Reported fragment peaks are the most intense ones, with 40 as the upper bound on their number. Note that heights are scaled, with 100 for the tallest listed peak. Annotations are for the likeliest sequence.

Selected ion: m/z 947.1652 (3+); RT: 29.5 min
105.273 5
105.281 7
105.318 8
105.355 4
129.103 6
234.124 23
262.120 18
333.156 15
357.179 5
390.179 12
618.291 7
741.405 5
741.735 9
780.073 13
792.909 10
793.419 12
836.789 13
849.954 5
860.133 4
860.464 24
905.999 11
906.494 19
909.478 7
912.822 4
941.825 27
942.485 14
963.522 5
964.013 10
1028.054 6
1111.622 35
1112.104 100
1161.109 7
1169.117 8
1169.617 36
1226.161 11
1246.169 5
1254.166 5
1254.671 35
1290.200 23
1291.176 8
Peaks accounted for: 234.124 a2, 262.120 b2, 333.156 b3, 357.179 int AGID, 390.179 b4, 618.291 b6, 792.909 y14(2+), 860.133 y24(3+), 905.999 y16(2+), 906.494 y16(2+) 13C, 1161.109 b21(2+), 1169.117 y21(2+), 1254.166 y23(2+)
Candidate sequences:
#1 NFAGIDPAKDLIPVRPTQHYSMGGVR: 0.90
Formula: C126H199N37O36S
Calculated mass: 2838.4599 Da
Bonds covered: 8 of 25
Measured neutral mass: 2838.474 Da
Order not fixed by the main ion series: N1-F2, P7-D10, P13-S21, M22-R26

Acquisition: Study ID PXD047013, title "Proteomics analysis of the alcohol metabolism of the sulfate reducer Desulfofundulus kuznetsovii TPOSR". The sample material stems from Desulfofundulus sp. TPOSR. The study asks which enzymes a newly isolated thermophilic sulfate reducer uses to oxidise methanol, since its methyl transferase operon is incomplete. Cells were grown with sulfate and methanol, ethanol or lactate as electron donor, in medium with or without cobalt and vitamin B12, and whole-cell proteomes were compared by label-free quantification. Recorded for this sample: strain: TPOSR (DSM 110707); genome: GCF_011393055.1; material: cells; treatment: lactate (20 mM) as electron donor; time: mid-exponential phase. For digestion, trypsin was used. Precursors were fragmented using HCD; instrument: Orbitrap Exploris 480.